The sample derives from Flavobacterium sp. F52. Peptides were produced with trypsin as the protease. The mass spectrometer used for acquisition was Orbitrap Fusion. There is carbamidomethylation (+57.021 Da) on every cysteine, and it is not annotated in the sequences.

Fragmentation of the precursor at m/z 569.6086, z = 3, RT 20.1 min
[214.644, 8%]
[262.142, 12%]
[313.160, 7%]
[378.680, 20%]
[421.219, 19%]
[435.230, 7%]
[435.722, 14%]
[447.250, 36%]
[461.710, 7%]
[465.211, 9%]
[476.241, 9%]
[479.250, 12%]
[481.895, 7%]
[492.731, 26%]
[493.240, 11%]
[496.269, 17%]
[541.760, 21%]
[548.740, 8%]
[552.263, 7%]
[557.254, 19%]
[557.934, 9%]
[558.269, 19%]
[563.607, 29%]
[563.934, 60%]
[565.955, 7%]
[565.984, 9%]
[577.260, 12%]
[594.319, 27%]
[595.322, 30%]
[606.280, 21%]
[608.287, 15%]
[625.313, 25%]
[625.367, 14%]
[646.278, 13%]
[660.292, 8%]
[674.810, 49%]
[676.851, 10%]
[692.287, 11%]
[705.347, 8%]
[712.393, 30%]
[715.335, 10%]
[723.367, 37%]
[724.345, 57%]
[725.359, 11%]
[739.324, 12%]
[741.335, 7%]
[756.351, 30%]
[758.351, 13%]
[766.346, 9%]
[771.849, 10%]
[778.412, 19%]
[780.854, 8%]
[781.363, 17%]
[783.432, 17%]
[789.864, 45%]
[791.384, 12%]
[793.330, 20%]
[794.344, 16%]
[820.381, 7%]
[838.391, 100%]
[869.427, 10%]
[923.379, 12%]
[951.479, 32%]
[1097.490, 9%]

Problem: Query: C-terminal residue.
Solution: Lysine, symbol K.

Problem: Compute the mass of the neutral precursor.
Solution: 1705.804 Da, from (m/z − 1.00728) × 3.

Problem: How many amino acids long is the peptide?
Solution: It contains 14 residues.

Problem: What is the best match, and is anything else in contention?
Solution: KMVHEMIDEFGKDK
Conf.: secure, 99%
Next best: none in contention

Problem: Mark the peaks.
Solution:
  262.142 y2 +DK
  447.250 y4 +GK
  594.319 y5 +F
  723.367 y6 +E
  838.391 y7 +D
  951.479 y8 +I
  476.241 y8 2+
  541.760 y9 2+ +M
  606.280 y10 2+ +E
  674.810 y11 2+ +H
  724.345 y12 2+ +V
  789.864 y13 2+ +M
  496.269 b4
  625.313 b5 +E
  313.160 b5 2+
  756.351 b6 +M
  378.680 b6 2+
  869.427 b7 +I
  435.230 b7 2+
  492.731 b8 2+ +D
  557.254 b9 2+ +E
  780.854 b13 2+
  705.347 y6-H2O
  820.381 y7-H2O
  715.335 y12-H2O 2+
  781.363 y13-NH3 2+
  479.250 b4-NH3
  608.287 b5-NH3
  739.324 b6-NH3
  548.740 b9-NH3 2+
  771.849 b13-H2O 2+
  563.607 prec-H2O 3+
  563.934 prec-NH3 3+

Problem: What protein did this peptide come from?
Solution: Uroporphyrinogen decarboxylase (hemE, A0AAC9D139, Flavobacterium anhuiense), residues 310 to 323; the same sequence is also encoded elsewhere (other genes: 1).